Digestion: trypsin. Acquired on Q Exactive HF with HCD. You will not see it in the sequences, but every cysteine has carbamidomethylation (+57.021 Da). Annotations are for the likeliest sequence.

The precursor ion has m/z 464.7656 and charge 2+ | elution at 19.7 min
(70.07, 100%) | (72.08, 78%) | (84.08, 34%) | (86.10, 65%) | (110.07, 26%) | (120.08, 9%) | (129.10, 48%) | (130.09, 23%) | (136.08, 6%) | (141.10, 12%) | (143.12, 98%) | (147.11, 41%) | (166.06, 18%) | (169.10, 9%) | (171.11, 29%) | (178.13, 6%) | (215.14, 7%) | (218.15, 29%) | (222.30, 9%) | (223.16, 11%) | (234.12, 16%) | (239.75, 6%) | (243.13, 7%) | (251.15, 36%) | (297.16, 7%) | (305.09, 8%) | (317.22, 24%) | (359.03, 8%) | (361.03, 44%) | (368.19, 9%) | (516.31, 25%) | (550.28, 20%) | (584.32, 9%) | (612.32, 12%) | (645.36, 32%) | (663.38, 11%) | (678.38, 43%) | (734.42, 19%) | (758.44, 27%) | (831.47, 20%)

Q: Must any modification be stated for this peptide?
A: Nope.

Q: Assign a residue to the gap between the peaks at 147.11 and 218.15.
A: It works out to 71.04, which fits alanine (A) (residue mass 71.04).

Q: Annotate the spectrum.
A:
| m/z | ion |
|---|---|
| 147.11 | y1 +K |
| 218.15 | y2 +A |
| 317.22 | y3 +V |
| 663.38 | y7 |
| 734.42 | y8 +A |
| 831.47 | y9 +P |
| 612.32 | b7 |
| 129.10 | y1-H2O |
| 130.09 | y1-NH3 |
| 584.32 | a7 |
| 297.16 | internal-PAGA |
| 368.19 | internal-PAGAA |
| 70.07 | Imm-P |
| 72.08 | Imm-V |
| 84.08 | Imm-K-NH3 |
| 120.08 | Imm-F |

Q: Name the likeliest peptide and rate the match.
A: PPAGAAFVAK 0.99

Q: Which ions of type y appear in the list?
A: y1, y2, y3, y7, y8 and y9.

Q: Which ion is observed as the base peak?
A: The peak at m/z 70.07 is the ion Imm-P, which here means the immonium ion of proline.

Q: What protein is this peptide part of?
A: DUF292-domain-containing protein (SMACR_01828, A0A8S9A2Z4), residues 2 to 11.